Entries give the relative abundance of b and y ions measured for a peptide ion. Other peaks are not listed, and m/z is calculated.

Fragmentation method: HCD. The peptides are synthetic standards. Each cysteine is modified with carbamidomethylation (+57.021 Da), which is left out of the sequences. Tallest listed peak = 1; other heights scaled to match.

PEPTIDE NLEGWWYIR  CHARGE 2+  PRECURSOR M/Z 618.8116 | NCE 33
175.119 -> 0.21 y1
228.134 -> 0.55 b2
288.203 -> 0.01 y2
357.177 -> 0.29 b3
440.727 -> 0.01 y6^2+
451.266 -> 0.08 y3
880.446 -> 1.00 y6
1009.489 -> 0.67 y7
1122.573 -> 0.09 y8

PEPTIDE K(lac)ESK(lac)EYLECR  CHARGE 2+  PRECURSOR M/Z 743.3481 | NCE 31
175.119 -> 0.79 y1
330.166 -> 1.00 b2
417.198 -> 0.68 b3
576.277 -> 0.03 b8^2+
617.314 -> 0.13 b4
740.340 -> 0.01 y5
746.357 -> 0.10 b5
1069.498 -> 0.03 y7
1285.573 -> 0.01 y9

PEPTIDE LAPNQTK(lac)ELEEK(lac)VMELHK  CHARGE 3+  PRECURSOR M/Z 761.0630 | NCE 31
147.113 -> 0.92 y1
185.128 -> 0.55 b2
282.181 -> 0.02 b3
284.172 -> 0.56 y2
378.707 -> 0.01 y6^2+
397.256 -> 0.24 y3
478.765 -> 0.11 y7^2+
524.283 -> 0.04 b5
526.298 -> 0.16 y4
534.290 -> 0.08 b9^2+
543.287 -> 0.29 y8^2+
657.339 -> 0.91 y5
663.333 -> 0.03 b11^2+
728.871 -> 0.03 y11^2+
756.407 -> 1.00 y6
828.929 -> 0.01 y12^2+
878.445 -> 0.04 b14^2+
879.453 -> 0.10 y13^2+
954.489 -> 0.03 b8
956.523 -> 0.32 y7
1000.504 -> 0.07 y15^2+
1049.030 -> 0.29 y16^2+
1067.573 -> 0.17 b9
1084.549 -> 0.03 y17^2+
1085.566 -> 0.32 y8
1196.616 -> 0.09 b10
1327.693 -> 0.06 y10
1456.735 -> 0.08 y11

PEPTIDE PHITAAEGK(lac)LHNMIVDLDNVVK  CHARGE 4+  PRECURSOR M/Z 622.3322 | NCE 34
147.113 -> 0.26 y1
173.128 -> 0.11 y3^2+
235.119 -> 0.78 b2
246.181 -> 0.13 y2
345.250 -> 0.06 y3
348.203 -> 0.18 b3
449.251 -> 0.07 b4
459.293 -> 0.12 y4
491.582 -> 0.05 b13^3+
520.288 -> 0.18 b5
574.320 -> 0.24 y5
591.325 -> 0.22 b6
614.328 -> 0.18 b11^2+
671.349 -> 1.00 b12^2+
687.404 -> 0.24 y6
698.866 -> 0.15 y12^2+
720.367 -> 0.09 b7
736.869 -> 0.47 b13^2+
755.408 -> 0.07 y13^2+
777.389 -> 0.07 b8
793.411 -> 0.17 b14^2+
802.430 -> 0.64 y7
883.977 -> 0.14 y15^2+
900.459 -> 0.10 b16^2+
901.499 -> 0.40 y8
1090.589 -> 0.05 b10

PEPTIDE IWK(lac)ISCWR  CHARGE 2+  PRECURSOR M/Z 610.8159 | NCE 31
175.119 -> 0.86 y1
300.171 -> 0.87 b2
361.198 -> 0.26 y2
500.287 -> 1.00 b3
613.371 -> 0.04 b4
700.403 -> 0.01 b5
721.345 -> 0.02 y5

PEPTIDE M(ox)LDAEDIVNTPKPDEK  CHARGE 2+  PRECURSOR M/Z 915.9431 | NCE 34
147.113 -> 0.34 y1
261.127 -> 1.00 b2
276.155 -> 0.34 y2
376.154 -> 0.93 b3
447.191 -> 0.38 b4
488.235 -> 0.43 y4
576.233 -> 0.15 b5
691.260 -> 0.45 b6
1440.704 -> 0.12 b13
1555.731 -> 0.12 b14

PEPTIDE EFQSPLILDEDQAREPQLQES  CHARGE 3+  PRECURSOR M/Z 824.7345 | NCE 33
106.050 -> 0.73 y1
235.092 -> 0.61 y2
277.118 -> 0.34 b2
363.151 -> 0.52 y3
405.177 -> 1.00 b3
476.235 -> 0.16 y4
492.209 -> 0.49 b4
589.262 -> 0.14 b5
701.346 -> 0.62 y6
702.346 -> 0.65 b6
815.430 -> 0.66 b7
829.387 -> 0.10 y14^2+
928.514 -> 0.21 b8
986.490 -> 0.55 y8
1057.527 -> 0.28 y9
1185.586 -> 0.21 y10
1300.613 -> 0.16 y11
1429.655 -> 0.16 y12
1544.682 -> 0.23 y13
1657.766 -> 0.13 y14
1771.850 -> 0.17 b15

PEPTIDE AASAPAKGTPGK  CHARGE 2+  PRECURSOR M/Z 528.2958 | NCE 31
143.081 -> 1.00 b2
147.113 -> 0.17 y1
204.134 -> 0.15 y2
230.114 -> 0.16 b3
294.179 -> 0.02 y6^2+
299.171 -> 0.01 b7^2+
301.151 -> 0.14 b4
301.187 -> 0.03 y3
398.203 -> 0.04 b5
426.732 -> 0.01 b10^2+
492.777 -> 0.01 y11^2+
587.351 -> 0.09 y6
654.357 -> 0.08 b8
658.388 -> 0.01 y7
755.405 -> 0.01 b9
852.457 -> 0.02 b10

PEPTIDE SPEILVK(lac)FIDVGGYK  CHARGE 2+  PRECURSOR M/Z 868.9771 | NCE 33
147.113 -> 0.56 y1
185.092 -> 1.00 b2
314.135 -> 0.26 b3
367.198 -> 0.11 y3
424.219 -> 0.08 y4
427.219 -> 0.22 b4
523.287 -> 0.06 y5
638.314 -> 0.10 y6
657.371 -> 0.16 b11^2+
751.398 -> 0.12 y7
898.467 -> 0.14 y8
986.556 -> 0.11 b8
1098.583 -> 0.12 y9
1313.735 -> 0.60 b11

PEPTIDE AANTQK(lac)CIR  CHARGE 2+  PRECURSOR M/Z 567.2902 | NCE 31
143.081 -> 1.00 b2
175.119 -> 0.98 y1
257.124 -> 0.32 b3
288.203 -> 0.23 y2
324.679 -> 0.01 y4^2+
358.172 -> 0.42 b4
486.231 -> 0.04 b5
496.253 -> 0.03 y7^2+
686.347 -> 0.06 b6
776.408 -> 0.01 y5
991.499 -> 0.02 y7